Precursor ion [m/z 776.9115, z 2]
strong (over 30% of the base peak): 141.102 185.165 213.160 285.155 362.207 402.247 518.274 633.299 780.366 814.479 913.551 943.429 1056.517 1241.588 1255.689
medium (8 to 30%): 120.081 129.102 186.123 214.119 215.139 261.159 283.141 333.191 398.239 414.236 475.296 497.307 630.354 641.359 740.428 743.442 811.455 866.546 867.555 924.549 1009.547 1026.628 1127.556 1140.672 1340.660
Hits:
1. VLVNALYFN[Deamidated]GQWK	0.99
Modified residues: deamidation on N9
Calculated mass: 1551.8086 Da
Explained intensity: 57%
Bonds covered: 9 of 12
From protein: Plasminogen activator inhibitor 1 (SERPINE1, P05121)
Residues: 187-199
Species: Homo sapiens
Measured neutral mass: 1551.808 Da
Order not fixed by the main ion series: V1-L2, G10-Q11, W12-K13
Assignments: 120.081 = imm(F), 129.102 = y1-H2O, 185.165 = a2, 186.123 = int. VN-CO, 213.160 = b2, 214.119 = int. VN, 285.155 = int. VNA, 333.191 = y2, 398.239 = int. LVNA, 497.307 = b5, 518.274 = y4, 633.299 = y5, 780.366 = y6, 943.429 = y7, 1056.517 = y8, 1127.556 = y9, 1241.588 = y10, 1340.660 = y11

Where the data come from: The sample material stems from Homo sapiens. The sample: run type: fraction series; strain: MHCC97H; material: cells; health: hepatocellular carcinoma; method: Q Exactive, data-dependent LC-MS/MS; fraction: fraction 16. The fragmentation method was HCD.